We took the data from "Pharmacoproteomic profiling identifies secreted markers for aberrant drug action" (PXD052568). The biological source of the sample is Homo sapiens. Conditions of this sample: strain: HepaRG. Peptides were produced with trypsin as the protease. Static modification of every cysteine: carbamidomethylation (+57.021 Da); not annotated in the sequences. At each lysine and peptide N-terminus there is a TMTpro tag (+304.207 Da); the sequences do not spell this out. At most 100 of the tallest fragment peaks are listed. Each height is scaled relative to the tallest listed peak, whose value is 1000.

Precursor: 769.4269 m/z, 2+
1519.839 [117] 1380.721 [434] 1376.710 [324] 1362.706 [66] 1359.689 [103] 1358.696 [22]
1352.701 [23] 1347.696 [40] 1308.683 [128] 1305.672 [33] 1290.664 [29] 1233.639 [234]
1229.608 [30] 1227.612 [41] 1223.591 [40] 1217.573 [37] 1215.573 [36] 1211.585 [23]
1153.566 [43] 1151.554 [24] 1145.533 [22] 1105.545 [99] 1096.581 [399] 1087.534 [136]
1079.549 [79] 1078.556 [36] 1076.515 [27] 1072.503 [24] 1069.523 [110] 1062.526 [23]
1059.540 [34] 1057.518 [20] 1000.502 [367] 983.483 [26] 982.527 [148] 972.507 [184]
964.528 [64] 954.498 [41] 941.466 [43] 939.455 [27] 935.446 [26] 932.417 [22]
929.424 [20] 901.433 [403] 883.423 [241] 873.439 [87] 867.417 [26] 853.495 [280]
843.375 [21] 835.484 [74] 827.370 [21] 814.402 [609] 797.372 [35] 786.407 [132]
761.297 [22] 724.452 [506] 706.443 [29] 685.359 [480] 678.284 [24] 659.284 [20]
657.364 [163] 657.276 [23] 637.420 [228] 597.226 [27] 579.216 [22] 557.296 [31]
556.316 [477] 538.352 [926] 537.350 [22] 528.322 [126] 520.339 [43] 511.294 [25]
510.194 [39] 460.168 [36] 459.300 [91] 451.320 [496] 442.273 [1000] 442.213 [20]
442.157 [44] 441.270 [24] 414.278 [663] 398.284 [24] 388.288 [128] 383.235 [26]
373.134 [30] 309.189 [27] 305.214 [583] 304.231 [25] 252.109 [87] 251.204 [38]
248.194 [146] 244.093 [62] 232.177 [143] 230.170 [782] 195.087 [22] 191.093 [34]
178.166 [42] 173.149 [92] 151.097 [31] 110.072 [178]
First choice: HNEESVSK
ID confidence: very strong
Next best: none
Modified residues: only the fixed ones
Calculated mass: 1536.8393 Da
Precursor mass error: -0.0 ppm
Protein: Early endosome antigen 1 (EEA1, Q15075)
Protein positions: 325-332
Species: Homo sapiens
Order not fixed by the main ion series: none
Assigned peaks: 451.320 [y1] | 538.352 [y2] | 637.420 [y3] | 724.452 [y4] | 853.495 [y5] | 1096.581 [y7] | 442.273 [b1] | 556.316 [b2] | 685.359 [b3] | 814.402 [b4] | 901.433 [b5] | 1000.502 [b6] | 1087.534 [b7] | 520.339 [y2-H2O] | 706.443 [y4-H2O] | 835.484 [y5-H2O] | 964.528 [y6-H2O] | 1079.549 [y7-NH3] | 797.372 [b4-NH3] | 883.423 [b5-H2O] | 442.213 [b5-H2O++] | 983.483 [b6-NH3] | 1069.523 [b7-H2O] | 414.278 [a1] | 528.322 [a2] | 657.364 [a3] | 786.407 [a4] | 873.439 [a5] | 972.507 [a6] | 1059.540 [a7] | 244.093 [NE internal] | 373.134 [NEE internal] | 460.168 [NEES internal] | 110.072 [imm. H] | 305.214 [cleaved tag]